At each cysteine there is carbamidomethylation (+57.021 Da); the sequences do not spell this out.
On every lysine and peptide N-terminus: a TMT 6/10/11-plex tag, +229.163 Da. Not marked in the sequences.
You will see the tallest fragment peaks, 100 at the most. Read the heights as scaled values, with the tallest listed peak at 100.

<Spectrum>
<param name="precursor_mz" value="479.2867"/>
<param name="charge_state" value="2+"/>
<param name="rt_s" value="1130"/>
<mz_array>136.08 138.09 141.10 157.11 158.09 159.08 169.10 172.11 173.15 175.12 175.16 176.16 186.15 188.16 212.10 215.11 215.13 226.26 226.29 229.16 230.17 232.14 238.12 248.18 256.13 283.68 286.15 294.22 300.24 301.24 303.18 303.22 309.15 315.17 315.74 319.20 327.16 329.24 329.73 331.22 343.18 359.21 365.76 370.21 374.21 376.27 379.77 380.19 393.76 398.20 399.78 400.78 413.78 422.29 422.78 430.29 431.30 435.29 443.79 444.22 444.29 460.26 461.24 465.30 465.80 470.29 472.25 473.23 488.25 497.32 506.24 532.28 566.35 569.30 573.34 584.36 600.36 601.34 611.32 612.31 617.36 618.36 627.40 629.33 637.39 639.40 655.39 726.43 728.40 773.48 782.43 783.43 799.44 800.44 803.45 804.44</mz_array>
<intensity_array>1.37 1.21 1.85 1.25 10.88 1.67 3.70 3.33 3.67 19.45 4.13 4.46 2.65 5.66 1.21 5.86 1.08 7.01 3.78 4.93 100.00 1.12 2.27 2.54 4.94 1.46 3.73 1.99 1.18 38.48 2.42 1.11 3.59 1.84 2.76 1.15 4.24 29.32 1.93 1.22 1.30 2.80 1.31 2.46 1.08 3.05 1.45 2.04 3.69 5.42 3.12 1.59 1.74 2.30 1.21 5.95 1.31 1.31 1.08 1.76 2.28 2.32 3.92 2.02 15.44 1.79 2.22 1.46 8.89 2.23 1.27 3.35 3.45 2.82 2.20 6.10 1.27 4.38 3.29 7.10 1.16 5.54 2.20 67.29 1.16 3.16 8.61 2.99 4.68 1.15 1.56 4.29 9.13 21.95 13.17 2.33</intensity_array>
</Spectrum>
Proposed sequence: VPASAAGR
Estimated confidence: very high, 99%
Chemical formula: C38[13C]4H73N12[15N]O12; Monoisotopic mass: 956.5606 Da; Precursor error: -1.8 ppm; Backbone bonds with an ion: 7 of 7; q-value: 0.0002; Precursor neutral mass: 956.559 Da; Residues whose order the peaks leave open: none
Matched peaks:
ion	m/z
y1	175.12
y2	232.14
y3	303.18
y4	374.21
y5	461.24
y6	532.28
y7	629.33
y7 2+	315.17
b1	329.24
b3	497.32
b4	584.36
b5	655.39
b6	726.43
y1-H2O	157.11
y1-NH3	158.09
y2-NH3	215.11
y3-NH3	286.15
y5-NH3	444.22
y7-H2O	611.32
y7-NH3	612.31
b4-H2O	566.35
b5-H2O	637.39
a1	301.24
a5	627.40
internal-PAS-H2O	238.12
internal-PAS	256.13
internal-PASA	327.16
internal-PASAA	398.20
tag ion	230.17

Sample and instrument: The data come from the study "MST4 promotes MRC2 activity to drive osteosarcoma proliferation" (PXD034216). The sample was prepared from Homo sapiens. Sample conditions: strain: SaOS-2; material: osteosarcoma cells; tmt mix: MST4 overexpression and empty vector control, three replicates each. The proteins underwent trypsin digestion. MS instrument: Orbitrap Fusion | fragmentation: HCD.